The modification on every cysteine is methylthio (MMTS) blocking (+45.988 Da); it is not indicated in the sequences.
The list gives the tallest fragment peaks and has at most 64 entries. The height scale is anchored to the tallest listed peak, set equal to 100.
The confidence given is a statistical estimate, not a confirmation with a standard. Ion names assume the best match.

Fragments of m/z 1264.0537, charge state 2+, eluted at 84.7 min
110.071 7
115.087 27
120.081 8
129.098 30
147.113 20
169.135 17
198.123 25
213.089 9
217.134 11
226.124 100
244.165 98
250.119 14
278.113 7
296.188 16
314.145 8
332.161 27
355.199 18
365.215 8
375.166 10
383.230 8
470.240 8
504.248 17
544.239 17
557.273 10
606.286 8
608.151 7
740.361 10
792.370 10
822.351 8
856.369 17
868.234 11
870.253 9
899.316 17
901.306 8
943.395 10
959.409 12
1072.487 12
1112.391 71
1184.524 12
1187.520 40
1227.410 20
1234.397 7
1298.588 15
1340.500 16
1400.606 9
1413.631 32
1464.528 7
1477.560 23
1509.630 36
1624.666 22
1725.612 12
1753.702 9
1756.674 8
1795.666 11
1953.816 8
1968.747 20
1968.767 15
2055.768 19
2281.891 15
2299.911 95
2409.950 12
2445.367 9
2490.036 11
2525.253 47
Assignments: 147.113 is y1, 606.286 is y5, 792.370 is y6, 1509.630 is y12, 1624.666 is y13, 1753.702 is y14, 1953.816 is y16, 278.113 is b2, 375.166 is b3, 250.119 is a2, 120.081 is imm F
Call: NYPVVSIEDPFDQDDWGN[+0.9840]WTK picked at isotope +1 (0.85); or none of these (0.15)
Modified residues: deamidation on N18
Elemental formula: C115H156N26O39
Calculated mass: 2525.1023 Da
Share of listed intensity explained: 12%
Order not fixed by the main ion series: N1-Y2, S6-I7, P10-D15, G17-T20

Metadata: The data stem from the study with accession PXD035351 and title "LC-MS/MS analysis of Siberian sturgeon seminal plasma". The biological material was derived from Acipenser baerii. Recorded for this sample: material: seminal plasma; treatment: LH-RH injection. Enzyme: trypsin. Acquisition was done on Orbitrap Exploris 480.